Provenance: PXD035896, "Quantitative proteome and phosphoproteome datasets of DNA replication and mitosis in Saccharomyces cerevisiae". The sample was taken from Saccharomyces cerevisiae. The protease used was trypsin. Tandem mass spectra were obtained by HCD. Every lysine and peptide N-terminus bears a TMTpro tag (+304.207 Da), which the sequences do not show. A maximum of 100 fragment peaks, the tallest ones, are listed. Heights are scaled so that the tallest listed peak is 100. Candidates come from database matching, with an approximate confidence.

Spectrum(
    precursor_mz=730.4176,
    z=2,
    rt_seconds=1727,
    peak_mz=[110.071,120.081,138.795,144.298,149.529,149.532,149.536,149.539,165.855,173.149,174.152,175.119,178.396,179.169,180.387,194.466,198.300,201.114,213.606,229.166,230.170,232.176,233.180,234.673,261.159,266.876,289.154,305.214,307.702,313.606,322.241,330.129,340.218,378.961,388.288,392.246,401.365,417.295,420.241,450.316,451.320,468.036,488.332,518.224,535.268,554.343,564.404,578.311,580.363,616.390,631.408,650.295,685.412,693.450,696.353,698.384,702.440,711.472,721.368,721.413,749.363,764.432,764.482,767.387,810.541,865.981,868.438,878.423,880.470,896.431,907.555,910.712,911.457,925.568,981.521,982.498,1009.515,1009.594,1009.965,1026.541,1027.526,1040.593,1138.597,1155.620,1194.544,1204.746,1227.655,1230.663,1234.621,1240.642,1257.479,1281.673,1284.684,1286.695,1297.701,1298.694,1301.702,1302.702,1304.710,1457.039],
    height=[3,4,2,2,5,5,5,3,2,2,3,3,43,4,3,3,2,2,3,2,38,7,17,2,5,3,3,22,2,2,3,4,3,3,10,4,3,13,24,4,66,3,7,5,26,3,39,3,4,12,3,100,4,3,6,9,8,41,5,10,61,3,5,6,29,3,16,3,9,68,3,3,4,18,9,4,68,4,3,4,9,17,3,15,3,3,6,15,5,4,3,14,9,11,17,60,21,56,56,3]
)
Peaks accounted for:
y1 +K: 451.320
y2 +L: 564.404
y3 +F: 711.472
y4 +V: 810.541
y5 +D: 925.568
y6 +D: 1040.593
b1 +D: 420.241
b2 +D: 535.268
b3 +D: 650.295
b4 +V: 749.363
b5 +F: 896.431
b6 +L: 1009.515
y5-H2O: 907.555
b5-H2O: 878.423
a1: 392.246
a4: 721.368
a5: 868.438
a6: 981.521
parent-H2O++: 721.413
int. FL: 261.159
int. DDV: 330.129
imm. F: 120.081
intact tag: 305.214
Rank 1: DDDVFLK, very high, 99%
Modified residues: only the fixed ones; Chemical formula: C54[13C]14H108N10[15N]4O20; Theoretical neutral mass: 1458.8215 Da; Precursor error: -0.6 ppm; Intensity explained: 50%; Bonds covered: 6 of 6; Protein: Tryptophan--tRNA ligase, cytoplasmic (WRS1, Q12109); Taxon: Saccharomyces cerevisiae; Precursor neutral mass: 1458.821 Da